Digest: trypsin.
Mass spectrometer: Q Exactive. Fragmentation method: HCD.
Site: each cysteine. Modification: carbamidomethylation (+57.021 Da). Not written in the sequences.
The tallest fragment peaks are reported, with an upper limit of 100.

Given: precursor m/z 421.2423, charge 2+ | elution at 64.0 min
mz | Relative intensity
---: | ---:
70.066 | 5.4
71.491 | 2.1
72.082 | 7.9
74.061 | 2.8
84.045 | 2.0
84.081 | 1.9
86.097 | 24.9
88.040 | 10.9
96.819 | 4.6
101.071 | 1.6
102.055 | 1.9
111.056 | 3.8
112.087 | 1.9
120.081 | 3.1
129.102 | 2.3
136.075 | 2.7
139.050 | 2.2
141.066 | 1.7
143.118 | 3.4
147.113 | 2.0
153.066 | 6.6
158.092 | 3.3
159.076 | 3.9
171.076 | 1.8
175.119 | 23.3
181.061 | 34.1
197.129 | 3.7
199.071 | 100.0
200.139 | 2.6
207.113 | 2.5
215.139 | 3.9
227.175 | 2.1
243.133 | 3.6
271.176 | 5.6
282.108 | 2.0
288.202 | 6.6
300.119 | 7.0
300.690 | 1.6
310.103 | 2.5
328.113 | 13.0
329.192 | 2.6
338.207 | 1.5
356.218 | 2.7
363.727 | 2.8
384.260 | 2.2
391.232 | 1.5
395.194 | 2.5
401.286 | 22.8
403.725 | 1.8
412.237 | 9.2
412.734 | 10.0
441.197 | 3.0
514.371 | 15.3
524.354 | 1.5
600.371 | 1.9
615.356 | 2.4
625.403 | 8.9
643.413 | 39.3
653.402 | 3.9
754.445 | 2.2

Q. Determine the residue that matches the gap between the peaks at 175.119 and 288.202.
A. A residue mass of 113.084, that of leucine or isoleucine (L/I), matches the observed gap of 113.083.

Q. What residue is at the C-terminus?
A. R, arginine.

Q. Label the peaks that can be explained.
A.
y1 +R	175.119
y2 +I	288.202
y3 +L	401.286
y4 +L	514.371
y6++ +PD	363.727
b3 +DPD	328.113
b4 +L	441.197
y1-NH3	158.092
y2-NH3	271.176
y3-NH3	384.260
b3-H2O	310.103
a1	88.040
a3	300.119
precursor-H2O++	412.237
Imm-P	70.066
Imm-L/I	86.097
Imm-R-NH3	112.087

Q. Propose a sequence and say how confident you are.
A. {"DPDLLIR": "98%"}

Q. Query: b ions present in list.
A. b3 and b4.

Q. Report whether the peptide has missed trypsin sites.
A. None were missed.

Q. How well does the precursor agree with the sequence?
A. The expected m/z is 421.2425, making the error -0.6 ppm.

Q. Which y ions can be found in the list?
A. y1, y2, y3, y4 and y6.